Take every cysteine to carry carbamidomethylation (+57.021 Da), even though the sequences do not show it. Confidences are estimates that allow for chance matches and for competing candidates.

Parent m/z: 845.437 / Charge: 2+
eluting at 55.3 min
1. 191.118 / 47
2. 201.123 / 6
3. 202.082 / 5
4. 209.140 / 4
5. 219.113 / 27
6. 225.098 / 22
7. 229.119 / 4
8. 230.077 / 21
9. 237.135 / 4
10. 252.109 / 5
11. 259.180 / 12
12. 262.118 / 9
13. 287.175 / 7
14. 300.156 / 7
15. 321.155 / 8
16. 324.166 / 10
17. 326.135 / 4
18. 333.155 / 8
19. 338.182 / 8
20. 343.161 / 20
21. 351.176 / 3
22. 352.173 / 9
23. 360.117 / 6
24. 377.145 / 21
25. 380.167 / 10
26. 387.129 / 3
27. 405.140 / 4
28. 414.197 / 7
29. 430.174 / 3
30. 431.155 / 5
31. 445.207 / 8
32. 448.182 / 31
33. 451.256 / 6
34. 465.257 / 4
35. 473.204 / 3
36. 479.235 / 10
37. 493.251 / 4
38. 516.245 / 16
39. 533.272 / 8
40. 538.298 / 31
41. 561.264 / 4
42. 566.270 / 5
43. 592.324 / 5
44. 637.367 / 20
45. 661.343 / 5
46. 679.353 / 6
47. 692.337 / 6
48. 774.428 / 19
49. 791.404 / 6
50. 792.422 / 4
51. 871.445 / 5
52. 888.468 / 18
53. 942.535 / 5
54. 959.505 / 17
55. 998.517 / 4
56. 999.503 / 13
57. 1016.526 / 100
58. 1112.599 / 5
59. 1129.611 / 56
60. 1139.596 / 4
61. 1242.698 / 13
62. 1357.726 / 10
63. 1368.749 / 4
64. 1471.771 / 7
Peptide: AFNDLLGANHVSLYR - very strong
PTMs: none
Calculated monoisotopic mass: 1688.8635 Da
Backbone bonds with an ion: 11 of 14
Observed mass: 1688.859 Da
Stretches of unproven order: A1-F2, S12-L13, Y14-R15
Fragment matches: {"338.18": "y2", "538.30": "y4", "637.37": "y5", "774.43": "y6", "888.47": "y7", "959.51": "y8", "1016.53": "y9", "1129.61": "y10", "1242.70": "y11", "1357.73": "y12", "1471.77": "y13", "219.11": "b2", "333.16": "b3", "448.18": "b4", "561.26": "b5", "321.16": "y2-NH3", "871.45": "y7-NH3", "998.52": "y9-H2O", "999.50": "y9-NH3", "430.17": "b4-H2O", "431.16": "b4-NH3", "191.12": "a2", "533.27": "a5", "201.12": "internal SL", "202.08": "internal ND-CO", "209.14": "internal HV-CO", "229.12": "internal DL", "230.08": "internal ND", "237.14": "internal HV", "252.11": "internal NH", "262.12": "internal FN", "324.17": "internal HVS", "343.16": "internal NDL", "351.18": "internal NHV", "377.15": "internal FND", "380.17": "internal GANH"}

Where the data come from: In terms of species, the sample is from Leishmania mexicana MHOM/GT/2001/U1103. Promastigotes extracted with 1% octylglucoside, then 1M NaCl; flagellar skeletons purified by sucrose gradient centrifugation; FASP tryptic digestion; LC-MS/MS on Q Exactive; label-free quantitation (SINQ). Recorded for this sample: strain: MHOM/GT/2001/U1103 Cas9 T7; material: flagellar skeletons (axonemes) of promastigotes; genotype: parental (Cas9 T7); extract: detergent- and salt-insoluble flagellar skeleton fraction. The proteins were cleaved with trypsin. Acquisition: HCD on Q Exactive.